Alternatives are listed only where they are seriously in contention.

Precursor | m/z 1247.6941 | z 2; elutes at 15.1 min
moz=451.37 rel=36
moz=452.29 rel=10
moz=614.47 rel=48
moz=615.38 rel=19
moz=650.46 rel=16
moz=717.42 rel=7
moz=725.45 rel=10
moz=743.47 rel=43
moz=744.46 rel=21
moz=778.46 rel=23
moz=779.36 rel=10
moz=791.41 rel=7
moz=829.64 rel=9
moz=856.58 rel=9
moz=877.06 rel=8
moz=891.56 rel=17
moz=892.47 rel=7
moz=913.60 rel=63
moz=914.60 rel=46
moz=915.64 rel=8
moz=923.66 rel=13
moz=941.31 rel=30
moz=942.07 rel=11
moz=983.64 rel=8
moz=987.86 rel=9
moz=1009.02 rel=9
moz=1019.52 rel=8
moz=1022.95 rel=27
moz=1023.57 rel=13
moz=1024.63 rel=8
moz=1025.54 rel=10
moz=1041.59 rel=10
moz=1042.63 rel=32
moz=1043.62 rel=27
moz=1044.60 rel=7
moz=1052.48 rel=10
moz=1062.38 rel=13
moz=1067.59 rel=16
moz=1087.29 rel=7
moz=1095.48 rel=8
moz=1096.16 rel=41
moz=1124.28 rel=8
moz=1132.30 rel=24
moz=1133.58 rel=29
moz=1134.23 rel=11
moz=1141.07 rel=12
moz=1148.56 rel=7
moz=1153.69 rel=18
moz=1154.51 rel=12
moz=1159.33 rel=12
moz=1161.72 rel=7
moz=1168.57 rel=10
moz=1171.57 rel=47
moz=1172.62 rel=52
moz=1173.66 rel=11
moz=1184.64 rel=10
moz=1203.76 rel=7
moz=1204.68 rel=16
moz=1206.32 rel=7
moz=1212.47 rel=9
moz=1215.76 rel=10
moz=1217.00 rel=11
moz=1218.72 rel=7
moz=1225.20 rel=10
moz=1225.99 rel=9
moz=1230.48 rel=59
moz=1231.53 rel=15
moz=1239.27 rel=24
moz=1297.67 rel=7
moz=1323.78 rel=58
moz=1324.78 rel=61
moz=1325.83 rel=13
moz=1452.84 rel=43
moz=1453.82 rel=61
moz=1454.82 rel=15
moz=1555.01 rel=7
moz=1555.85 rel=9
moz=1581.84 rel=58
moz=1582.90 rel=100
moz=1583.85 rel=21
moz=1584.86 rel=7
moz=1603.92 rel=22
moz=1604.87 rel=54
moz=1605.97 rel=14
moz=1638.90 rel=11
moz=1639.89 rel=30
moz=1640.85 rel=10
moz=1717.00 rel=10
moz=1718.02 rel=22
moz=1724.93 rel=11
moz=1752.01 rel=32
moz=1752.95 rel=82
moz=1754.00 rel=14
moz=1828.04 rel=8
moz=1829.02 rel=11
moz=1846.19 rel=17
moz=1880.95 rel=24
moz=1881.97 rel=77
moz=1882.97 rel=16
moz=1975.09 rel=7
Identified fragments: y1 = 451.37; y1 13C = 452.29; y2 = 614.47; y2 13C = 615.38; b3 = 650.46; y3-H2O = 725.45; y3 = 743.47; y3 13C = 744.46; b4 = 778.46; b4 13C = 779.36; b8++ = 791.41; y4 = 856.58; b5 = 891.56; b5 13C = 892.47; y5 = 913.60; y5 13C = 914.60; y11++ = 987.86; y6 = 1042.63; y6 13C = 1043.62; y7-H2O = 1153.69; y7-H2O 13C = 1154.51; y7 = 1171.57; b6 = 1323.78; b7 = 1452.84; b8 = 1581.84; y8 = 1603.92; b9 = 1638.90; y9 = 1717.00; b10 = 1752.01; y10-NH3 = 1828.04; y10-NH3 13C = 1829.02; b11 = 1880.95
Peptide matches:
1) (+304.21)-SEEQLK(+304.21)EEGIEYK(+304.21)	very strong
Mods: a TMTpro tag on the N-terminus, a TMTpro tag on K6 and a TMTpro tag on K13
Theoretical neutral mass: 2493.3784 Da
Backbone bonds with an ion: 11 of 12
Taxon: Homo sapiens
Order not fixed by the main ion series: S1-E2

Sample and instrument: Source species: Homo sapiens. Conditions of this sample: strain: HEK293T; material: cultured cells; extract: AHA-labelled newly synthesized proteins, streptavidin enrichment. The peptides result from digestion with trypsin. Fragmentation: CID; instrument: Orbitrap Fusion Lumos. Fragment m/z values are accurate only to about 0.5.